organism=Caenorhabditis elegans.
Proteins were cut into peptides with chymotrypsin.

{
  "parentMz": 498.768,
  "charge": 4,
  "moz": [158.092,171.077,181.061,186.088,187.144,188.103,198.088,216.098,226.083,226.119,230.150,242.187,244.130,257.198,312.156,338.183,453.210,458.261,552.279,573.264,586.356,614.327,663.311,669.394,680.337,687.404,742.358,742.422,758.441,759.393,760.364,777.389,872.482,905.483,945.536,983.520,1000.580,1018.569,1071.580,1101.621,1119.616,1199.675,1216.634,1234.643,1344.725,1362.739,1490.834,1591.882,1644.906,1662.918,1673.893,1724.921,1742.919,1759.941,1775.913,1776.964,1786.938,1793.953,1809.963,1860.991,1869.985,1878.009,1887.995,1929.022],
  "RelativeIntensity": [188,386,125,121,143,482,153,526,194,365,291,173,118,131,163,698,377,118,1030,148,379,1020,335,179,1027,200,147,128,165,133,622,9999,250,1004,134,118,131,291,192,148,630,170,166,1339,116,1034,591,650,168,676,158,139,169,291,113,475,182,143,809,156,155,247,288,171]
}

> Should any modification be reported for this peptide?
No modification to report.

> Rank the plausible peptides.
NTNATKKDTIKPQVDRY
ID confidence: confident

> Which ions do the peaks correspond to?
158.092: int(NA-CO)
186.088: int(NA)
188.103: a2
198.088: b2-H2O
216.098: b2
226.119: int(PQ)
230.150: int(TK)
242.187: int(IK)
244.130: int(KD)
257.198: int(KK)
338.183: y2
453.210: y3
458.261: int(KDTI)
552.279: y4
663.311: y5-NH3
680.337: y5
760.364: y6-NH3
777.389: y6
905.483: y7
1018.569: y8
1119.616: y9
1216.634: y10-H2O
1234.643: y10
1344.725: y11-H2O
1362.739: y11
1490.834: y12
1591.882: y13
1644.906: y14-H2O
1662.918: y14
1759.941: y15-NH3
1776.964: y15
1793.953: b16-NH3
1860.991: y16-NH3
1878.009: y16

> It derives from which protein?
Adenosylhomocysteinase (ahcy-1, P27604), residues 314 to 330.

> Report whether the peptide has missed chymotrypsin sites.
Zero missed sites.

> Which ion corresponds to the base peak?
Peak at m/z 777.389, assigned y6: the last 6 residues (PQVDRY), charge 1+.

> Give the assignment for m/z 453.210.
m/z: 453.210 | Ion: y3 | Description: the last 3 residues (DRY), charge 1+